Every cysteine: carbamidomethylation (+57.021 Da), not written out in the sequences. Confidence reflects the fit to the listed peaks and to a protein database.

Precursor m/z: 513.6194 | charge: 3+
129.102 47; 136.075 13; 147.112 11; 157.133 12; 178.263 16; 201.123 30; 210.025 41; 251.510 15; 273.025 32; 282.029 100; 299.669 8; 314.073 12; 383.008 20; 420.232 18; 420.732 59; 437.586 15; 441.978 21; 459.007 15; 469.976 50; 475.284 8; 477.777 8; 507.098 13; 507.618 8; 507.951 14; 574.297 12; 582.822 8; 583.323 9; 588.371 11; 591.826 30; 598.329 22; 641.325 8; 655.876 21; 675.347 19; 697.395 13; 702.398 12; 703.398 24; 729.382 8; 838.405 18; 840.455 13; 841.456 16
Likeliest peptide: DIKGVSEIVHEGKK
Certainty: 90%
Mods: none
Chemical formula: C67H115N19O22
Monoisotopic mass: 1537.8464 Da
Precursor error: -6.5 ppm
Matched intensity: 29%
Protein: Fatty acid-binding protein, liver (Fabp1, P12710)
Order taken from the database: D1-I2, G4-E7, H10-K13
What each peak is: 129.102 [y(1)-18], 147.112 [y(1)], 201.123 [a(2)], 299.669 [y(5)(2+)], 437.586 [y(12)(3+)], 507.618 [prec-18(3+)], 507.951 [prec-17(3+)], 582.822 [y(11)-18(2+)], 583.323 [y(11)-18(2+) isotope], 591.826 [y(11)(2+)], 598.329 [y(5)], 655.876 [y(12)(2+)], 697.395 [y(6)], 729.382 [b(7)]

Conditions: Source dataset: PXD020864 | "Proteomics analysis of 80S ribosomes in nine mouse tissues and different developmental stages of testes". Organism: Mus musculus. Conditions of this sample: material: liver; time: adult; extract: 80S ribosome (monosome) proteins. Proteolysis was carried out with trypsin. Instrument = Orbitrap Fusion Lumos; fragmentation = HCD.